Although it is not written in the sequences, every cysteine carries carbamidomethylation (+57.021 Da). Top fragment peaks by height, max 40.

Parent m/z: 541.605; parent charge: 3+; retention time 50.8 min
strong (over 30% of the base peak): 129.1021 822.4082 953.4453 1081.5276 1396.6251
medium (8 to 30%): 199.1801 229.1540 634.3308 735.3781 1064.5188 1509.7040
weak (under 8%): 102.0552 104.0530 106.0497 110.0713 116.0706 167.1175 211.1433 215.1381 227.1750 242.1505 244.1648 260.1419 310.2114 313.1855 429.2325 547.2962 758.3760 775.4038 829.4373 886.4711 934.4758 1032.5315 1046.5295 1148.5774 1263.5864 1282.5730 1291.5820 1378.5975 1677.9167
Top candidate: LINARLSSEKGMGCS
Certainty: very likely
Mods: only the fixed ones | Matched intensity: 27% | From protein: Poly(rC)-binding protein 1 (Pcbp1, P60335) | Protein positions: 342-356 | Organism: Mus musculus
Explained peaks: immonium E 102.0552 | immonium M 104.0530 | y1 106.0497 | a2 199.1801 | b2 227.1750 | y12 1282.5730 | y13-H2O 1378.5975 | y13 1396.6251 | y14 1509.7040

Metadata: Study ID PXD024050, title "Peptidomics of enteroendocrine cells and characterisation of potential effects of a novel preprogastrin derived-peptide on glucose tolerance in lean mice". Sample from Mus musculus. Protease treatment was omitted before the peptides were measured. The data come from Q Exactive.